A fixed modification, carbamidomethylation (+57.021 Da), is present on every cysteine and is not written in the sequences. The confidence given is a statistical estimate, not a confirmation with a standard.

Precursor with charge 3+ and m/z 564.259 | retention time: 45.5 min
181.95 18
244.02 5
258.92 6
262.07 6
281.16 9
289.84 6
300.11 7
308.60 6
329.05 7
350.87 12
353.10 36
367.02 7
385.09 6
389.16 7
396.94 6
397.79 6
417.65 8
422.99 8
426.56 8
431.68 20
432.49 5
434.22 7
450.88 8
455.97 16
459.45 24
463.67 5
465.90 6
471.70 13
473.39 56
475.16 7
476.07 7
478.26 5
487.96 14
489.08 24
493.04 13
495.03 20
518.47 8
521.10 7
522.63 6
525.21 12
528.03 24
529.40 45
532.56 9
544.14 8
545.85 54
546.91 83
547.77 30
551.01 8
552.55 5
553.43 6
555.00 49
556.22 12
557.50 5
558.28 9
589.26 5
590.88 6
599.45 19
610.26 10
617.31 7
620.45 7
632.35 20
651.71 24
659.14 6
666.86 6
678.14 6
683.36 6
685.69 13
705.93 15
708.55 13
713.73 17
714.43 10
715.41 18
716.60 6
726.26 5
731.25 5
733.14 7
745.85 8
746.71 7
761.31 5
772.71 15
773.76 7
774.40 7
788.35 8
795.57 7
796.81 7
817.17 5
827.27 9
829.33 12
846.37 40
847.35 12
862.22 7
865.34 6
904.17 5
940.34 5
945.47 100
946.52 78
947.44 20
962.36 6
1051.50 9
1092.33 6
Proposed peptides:
* SYHMVDEDDPILEK: 98%
Formula: C73H111N17O27S
Measured neutral mass: 1689.755 Da
Order not fixed by the main ion series: S1-E7, P10-I11
Ion assignments:
m/z 389.16: y3
m/z 599.45: y5
m/z 714.43: y6
m/z 829.33: y7
m/z 862.22: b7
m/z 431.68: b7++
m/z 489.08: b8++
m/z 1092.33: b9
m/z 546.91: b9++
m/z 651.71: b11++
m/z 708.55: b12++
m/z 772.71: b13++
m/z 558.28: precursor-H2O+++

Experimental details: The peptides come from proteins digested with trypsin. The technique used to fragment the peptides was CID. Fragments were measured at unit resolution, so match them within 0.5 m/z.